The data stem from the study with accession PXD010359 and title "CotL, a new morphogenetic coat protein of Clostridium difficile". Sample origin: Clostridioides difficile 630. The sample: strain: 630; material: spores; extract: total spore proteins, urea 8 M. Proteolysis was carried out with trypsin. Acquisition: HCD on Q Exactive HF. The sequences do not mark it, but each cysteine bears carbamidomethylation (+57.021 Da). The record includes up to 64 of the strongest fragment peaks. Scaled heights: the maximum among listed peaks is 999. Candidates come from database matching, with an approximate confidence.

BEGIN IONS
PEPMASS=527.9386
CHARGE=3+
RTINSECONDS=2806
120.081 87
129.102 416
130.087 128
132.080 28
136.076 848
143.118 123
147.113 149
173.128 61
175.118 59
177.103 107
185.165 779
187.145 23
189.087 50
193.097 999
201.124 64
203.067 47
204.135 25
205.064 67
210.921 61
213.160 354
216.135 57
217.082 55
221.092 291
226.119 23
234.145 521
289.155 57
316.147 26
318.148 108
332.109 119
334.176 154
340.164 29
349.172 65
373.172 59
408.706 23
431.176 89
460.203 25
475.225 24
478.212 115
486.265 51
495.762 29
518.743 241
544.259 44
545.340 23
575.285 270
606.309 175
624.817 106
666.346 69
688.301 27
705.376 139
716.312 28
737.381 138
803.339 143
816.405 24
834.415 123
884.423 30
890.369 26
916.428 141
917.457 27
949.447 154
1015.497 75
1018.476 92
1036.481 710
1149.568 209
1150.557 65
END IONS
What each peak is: y1+ 147.11; y2+ 234.15; y3+ 349.17; y4+ 478.21; y5+ 606.31; y6+ 705.38; y7+ 834.42; y8+ 949.45; y8++ 475.23; y9+ 1036.48; y9++ 518.74; y10+ 1149.57; y10++ 575.29; y11++ 624.82; b2+ 221.09; b3+ 334.18; y1-H2O+ 129.10; y1-NH3+ 130.09; y2-H2O+ 216.14; y4-H2O+ 460.20; y7-H2O+ 816.41; y7-H2O++ 408.71; y9-H2O+ 1018.48; a2+ 193.10; int(IS-CO) 173.13; int(IV-CO) 185.17; int(IS) 201.12; int(SD) 203.07; int(IV) 213.16; int(SDE) 332.11; int(KED) 373.17; int(SDEV) 431.18; immonium Y 136.08
Peptide matches:
* GYIVISDEVKEDSK, probability 99%
Mods: none
Calculated mass: 1580.7934 Da
Matched intensity: 81%
Bond coverage: 12 of 13
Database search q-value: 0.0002
Species: Clostridioides difficile
Precursor neutral mass: 1580.794 Da
Order not shown by the fragments: G1-Y2